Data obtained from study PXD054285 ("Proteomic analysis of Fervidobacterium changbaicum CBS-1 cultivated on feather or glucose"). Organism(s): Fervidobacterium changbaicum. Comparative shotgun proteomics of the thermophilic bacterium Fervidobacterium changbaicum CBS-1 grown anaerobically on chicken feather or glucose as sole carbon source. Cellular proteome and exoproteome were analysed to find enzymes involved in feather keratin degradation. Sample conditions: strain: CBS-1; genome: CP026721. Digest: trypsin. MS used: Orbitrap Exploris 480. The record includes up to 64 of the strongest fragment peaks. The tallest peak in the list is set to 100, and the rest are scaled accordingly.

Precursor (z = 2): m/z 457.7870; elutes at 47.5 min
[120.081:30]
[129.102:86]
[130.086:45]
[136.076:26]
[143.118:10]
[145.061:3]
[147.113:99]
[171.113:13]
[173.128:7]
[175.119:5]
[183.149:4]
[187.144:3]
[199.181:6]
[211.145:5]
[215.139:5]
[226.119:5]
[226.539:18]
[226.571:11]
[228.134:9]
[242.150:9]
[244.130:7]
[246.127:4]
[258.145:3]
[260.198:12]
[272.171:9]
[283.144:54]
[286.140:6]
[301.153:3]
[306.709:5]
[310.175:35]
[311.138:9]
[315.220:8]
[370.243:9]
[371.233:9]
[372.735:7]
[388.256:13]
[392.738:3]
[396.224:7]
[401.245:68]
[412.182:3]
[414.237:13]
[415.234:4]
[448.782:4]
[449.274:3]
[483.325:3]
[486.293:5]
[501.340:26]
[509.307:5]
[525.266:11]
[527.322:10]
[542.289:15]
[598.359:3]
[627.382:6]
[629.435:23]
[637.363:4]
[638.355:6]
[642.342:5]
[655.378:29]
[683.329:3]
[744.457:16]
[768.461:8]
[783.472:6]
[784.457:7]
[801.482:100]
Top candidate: IGDKIQIK
ID confidence: 0.99
Modifications: none; Elemental formula: C41H75N11O12; Calculated monoisotopic mass: 913.5597 Da; Mass error: -0.2 ppm; Backbone bonds with an ion: 7 of 7; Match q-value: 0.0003; Measured neutral mass: 913.559 Da; Peptide ends: one end was not made by the enzyme
Labelled peaks:
801.48: y7
147.11: y1
129.10: y1-H2O
401.25: y7²⁺
130.09: y1-NH3
655.38: b6
501.34: y4
629.44: y5
744.46: y6
414.24: b4
388.26: y3
171.11: b2
260.20: y2
143.12: a2
527.32: b5
371.23: y3-NH3
242.15: int(IQ)
370.24: y3-H2O
315.22: y5²⁺
768.46: b7
372.74: y6²⁺
244.13: int(DK)
396.22: b4-H2O
784.46: y7-NH3
638.36: b6-NH3
627.38: a6
783.47: y7-H2O
286.14: b3
509.31: b5-H2O
306.71: y5-NH3²⁺
637.36: b6-H2O
448.78: precursor-H2O²⁺
301.15: int(GDK)
449.27: precursor-NH3²⁺
258.15: a3